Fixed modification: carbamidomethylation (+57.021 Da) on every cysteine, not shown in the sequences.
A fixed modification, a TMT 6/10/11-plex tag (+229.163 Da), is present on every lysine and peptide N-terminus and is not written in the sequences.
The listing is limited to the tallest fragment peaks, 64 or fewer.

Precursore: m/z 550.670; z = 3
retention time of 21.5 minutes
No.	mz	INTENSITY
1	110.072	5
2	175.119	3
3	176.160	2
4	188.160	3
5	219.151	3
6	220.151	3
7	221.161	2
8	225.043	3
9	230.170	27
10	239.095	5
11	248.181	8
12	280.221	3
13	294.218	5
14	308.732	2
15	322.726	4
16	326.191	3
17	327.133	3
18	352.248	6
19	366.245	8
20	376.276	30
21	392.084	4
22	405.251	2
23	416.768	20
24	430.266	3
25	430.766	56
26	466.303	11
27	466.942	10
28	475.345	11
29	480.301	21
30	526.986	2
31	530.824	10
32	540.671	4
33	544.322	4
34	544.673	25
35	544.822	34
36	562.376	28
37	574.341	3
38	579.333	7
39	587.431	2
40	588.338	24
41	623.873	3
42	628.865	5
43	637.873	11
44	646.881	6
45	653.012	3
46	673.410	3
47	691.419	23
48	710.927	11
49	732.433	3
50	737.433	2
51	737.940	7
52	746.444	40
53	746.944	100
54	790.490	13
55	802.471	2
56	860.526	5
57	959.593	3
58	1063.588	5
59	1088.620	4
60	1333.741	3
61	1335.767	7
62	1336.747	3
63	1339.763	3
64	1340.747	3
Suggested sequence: KGSEVESVK (0.99)
Cleavages seen: 8 of 8; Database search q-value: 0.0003; Precursor neutral mass: 1648.988 Da; Order taken from the database: none
Fragment ions: y1 (376.28), y2 (475.35), y3 (562.38), y4 (691.42), y5 (790.49), y8 (1063.59), b1 (587.43), b1++ (294.22), b2++ (322.73), b3++ (366.25), b4 (860.53), b4++ (430.77), b5 (959.59), b5++ (480.30), b6++ (544.82), b7++ (588.34), b8++ (637.87), y4-H2O (673.41), b7-H2O++ (579.33), b8-H2O++ (628.87), parent-H2O+++ (544.67), intact tag (230.17)

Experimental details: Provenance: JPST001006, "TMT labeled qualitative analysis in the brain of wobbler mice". Origin (species): Mus musculus. The study compares brain proteomes of wobbler mice, a model of amyotrophic lateral sclerosis (ALS), with wild-type littermates. Samples were TMT-labelled, pooled and fractionated at high pH; each run is one fraction of the pooled mixture. Sample conditions: material: brain; tmt mix: wobbler and wild type; fraction: 12. The protein sample was treated with trypsin for digestion. For these measurements the instrument was Q Exactive.